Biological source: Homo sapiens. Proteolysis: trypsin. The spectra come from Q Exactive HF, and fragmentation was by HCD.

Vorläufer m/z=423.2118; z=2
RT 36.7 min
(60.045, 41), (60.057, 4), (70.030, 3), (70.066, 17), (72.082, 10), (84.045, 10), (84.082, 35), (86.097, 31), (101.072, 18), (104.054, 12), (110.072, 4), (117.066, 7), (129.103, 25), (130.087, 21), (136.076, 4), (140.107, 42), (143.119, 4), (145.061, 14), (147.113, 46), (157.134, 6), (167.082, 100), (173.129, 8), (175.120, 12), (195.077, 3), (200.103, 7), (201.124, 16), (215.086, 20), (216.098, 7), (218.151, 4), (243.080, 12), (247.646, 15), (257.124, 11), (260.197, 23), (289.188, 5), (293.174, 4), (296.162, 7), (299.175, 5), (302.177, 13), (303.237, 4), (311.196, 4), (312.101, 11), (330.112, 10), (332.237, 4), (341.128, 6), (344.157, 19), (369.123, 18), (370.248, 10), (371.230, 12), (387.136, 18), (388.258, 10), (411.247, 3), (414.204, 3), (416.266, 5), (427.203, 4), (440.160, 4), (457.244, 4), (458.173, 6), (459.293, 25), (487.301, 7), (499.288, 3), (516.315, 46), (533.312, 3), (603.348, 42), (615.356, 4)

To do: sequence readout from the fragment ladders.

The precursor m/z of 423.2118 at charge 2+ translates to a neutral mass of 844.409 Da.

y series, C-terminal end first, starting from the mass of water plus a proton (19.018):
y1 147.113: +128.095 = K
y2 260.197: +113.084 = L/I
y3 388.258: +128.061 = Q
y4 459.293: +71.035 = A
y5 516.315: +57.022 = G
y6 603.348: +87.033 = S
Delta mass, final y ion to intact peptide (MH+): 242.07 = a gap of unknown composition

The b series is read from the N-terminus and starts from a proton (1.007):
b 243.080: +242.073 = a gap of unknown composition
b 330.112: +87.032 = S
b 387.136: +57.024 = G
b 458.173: +71.037 = A
Mass difference, last b ion to MH+ minus H2O: 369.23 = a gap of unknown composition

Reading, N- to C-terminus: [242.073]SGAQLK (unresolved stretches are given as masses). Read L as L or I.

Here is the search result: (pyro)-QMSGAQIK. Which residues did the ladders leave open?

(pyro)-QM accounts for the 242.073 gap (calc. 242.073).
The whole peptide comes to 844.411 Da, against 844.409 measured.

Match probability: 99%
Ions assigned:
147.11	y1
260.20	y2
388.26	y3
459.29	y4
516.32	y5
603.35	y6
302.18	y6^2
243.08	b2
330.11	b3
387.14	b4
458.17	b5
129.10	y1-H2O
130.09	y1-NH3
370.25	y3-H2O
371.23	y3-NH3
499.29	y5-NH3
293.17	y6-H2O^2
312.10	b3-H2O
369.12	b4-H2O
440.16	b5-H2O
84.05	a1
215.09	a2
414.20	precursor-H2O^2
117.07	internal SG-CO
145.06	internal SG
200.10	internal AQ
216.10	internal SGA
257.12	internal GAQ
344.16	internal SGAQ
60.05	S immonium
84.08	K-NH3 immonium
86.10	L/I immonium
101.07	Q immonium
104.05	M immonium